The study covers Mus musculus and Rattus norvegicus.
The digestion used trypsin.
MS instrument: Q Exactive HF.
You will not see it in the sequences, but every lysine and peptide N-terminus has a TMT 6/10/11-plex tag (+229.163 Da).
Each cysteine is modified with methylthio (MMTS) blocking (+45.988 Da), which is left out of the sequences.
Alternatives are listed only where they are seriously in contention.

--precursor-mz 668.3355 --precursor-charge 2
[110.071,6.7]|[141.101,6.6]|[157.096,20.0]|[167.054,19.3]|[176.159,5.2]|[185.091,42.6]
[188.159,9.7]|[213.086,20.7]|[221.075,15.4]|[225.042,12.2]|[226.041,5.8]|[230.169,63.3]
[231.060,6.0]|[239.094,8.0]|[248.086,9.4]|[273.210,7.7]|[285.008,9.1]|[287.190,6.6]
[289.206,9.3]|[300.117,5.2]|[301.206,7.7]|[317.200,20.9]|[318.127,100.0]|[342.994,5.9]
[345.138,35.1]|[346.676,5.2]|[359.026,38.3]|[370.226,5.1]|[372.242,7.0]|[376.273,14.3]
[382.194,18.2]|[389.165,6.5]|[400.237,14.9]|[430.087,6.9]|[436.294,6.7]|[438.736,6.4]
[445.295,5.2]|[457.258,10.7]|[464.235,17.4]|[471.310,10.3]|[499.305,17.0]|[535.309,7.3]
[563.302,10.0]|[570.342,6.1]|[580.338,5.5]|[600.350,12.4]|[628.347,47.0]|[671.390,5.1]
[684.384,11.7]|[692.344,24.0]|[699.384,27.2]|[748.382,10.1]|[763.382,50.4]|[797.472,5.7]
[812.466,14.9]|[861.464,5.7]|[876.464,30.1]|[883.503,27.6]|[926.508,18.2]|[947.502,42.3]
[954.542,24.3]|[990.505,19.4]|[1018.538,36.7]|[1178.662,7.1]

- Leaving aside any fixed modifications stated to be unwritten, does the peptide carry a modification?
  Yes, this peptide has oxidation on M2.

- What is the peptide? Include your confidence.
  SM(ox)VEALAAPSD
Match probability: 99%
Close rivals: none

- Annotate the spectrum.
  221.08: y2, 230.17: whole tag, 289.21: a1, 300.12: y3-H2O, 317.20: b1, 318.13: y3, 389.17: y4, 400.24: b2-CH4SO, 464.24: b2, 499.31: b3-CH4SO, 535.31: a3, 563.30: b3, 628.35: b4-CH4SO, 692.34: b4, 699.38: b5-CH4SO, 763.38: b5, 812.47: b6-CH4SO, 876.46: b6, 883.50: b7-CH4SO, 947.50: b7, 954.54: b8-CH4SO, 1018.54: b8

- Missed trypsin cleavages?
  No missed sites.

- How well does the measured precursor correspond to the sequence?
  Error in ppm: -2.0 (calculated m/z 668.3368).

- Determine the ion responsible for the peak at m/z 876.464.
  Identity of m/z 876.464: b6 - the first 6 residues (SMVEAL), charge 1+.